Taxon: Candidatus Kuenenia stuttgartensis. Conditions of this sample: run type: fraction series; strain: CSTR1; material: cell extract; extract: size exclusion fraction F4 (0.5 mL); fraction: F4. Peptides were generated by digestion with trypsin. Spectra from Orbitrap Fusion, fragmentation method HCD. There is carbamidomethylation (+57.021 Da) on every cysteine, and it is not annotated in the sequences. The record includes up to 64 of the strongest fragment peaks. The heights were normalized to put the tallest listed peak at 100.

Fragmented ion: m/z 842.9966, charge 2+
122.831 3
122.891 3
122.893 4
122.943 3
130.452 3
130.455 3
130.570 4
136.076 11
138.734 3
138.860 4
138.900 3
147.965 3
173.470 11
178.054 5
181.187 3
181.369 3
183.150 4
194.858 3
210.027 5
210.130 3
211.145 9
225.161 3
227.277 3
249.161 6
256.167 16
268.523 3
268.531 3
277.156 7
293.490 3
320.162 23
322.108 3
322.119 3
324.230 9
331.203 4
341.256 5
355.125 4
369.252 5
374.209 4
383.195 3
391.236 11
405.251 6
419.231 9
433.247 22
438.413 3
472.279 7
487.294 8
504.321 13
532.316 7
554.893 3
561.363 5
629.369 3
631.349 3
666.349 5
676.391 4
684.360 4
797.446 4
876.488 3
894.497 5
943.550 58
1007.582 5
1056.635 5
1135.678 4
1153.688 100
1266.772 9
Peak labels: y5 = 561.36, y6 = 676.39, y9 = 943.55, y9 2+ = 472.28, y10 = 1056.64, y11 = 1153.69, y12 = 1266.77, b3 = 256.17, b4 = 419.23, b5 = 532.32, b6 = 629.37, y3-H2O = 341.26, y11-H2O = 1135.68, a4 = 391.24, a5 = 504.32, int LP-CO = 183.15, int LP = 211.15, int YL-CO = 249.16, int YL = 277.16, int GVY = 320.16, int LPI = 324.23, int YLP = 374.21, int PGID = 383.20, int GVYL = 433.25, int YLPI = 487.29, imm Y = 136.08
Matches:
* VGVYLPIPGIDTTVLK	90%
Mods: none
Share of listed intensity explained: 71%
Bonds covered: 7 of 15
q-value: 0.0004
Species: Kuenenia stuttgartiensis
Precursor neutral mass: 1683.979 Da
Order not fixed by the main ion series: V1-V3, P8-I10, T12-K16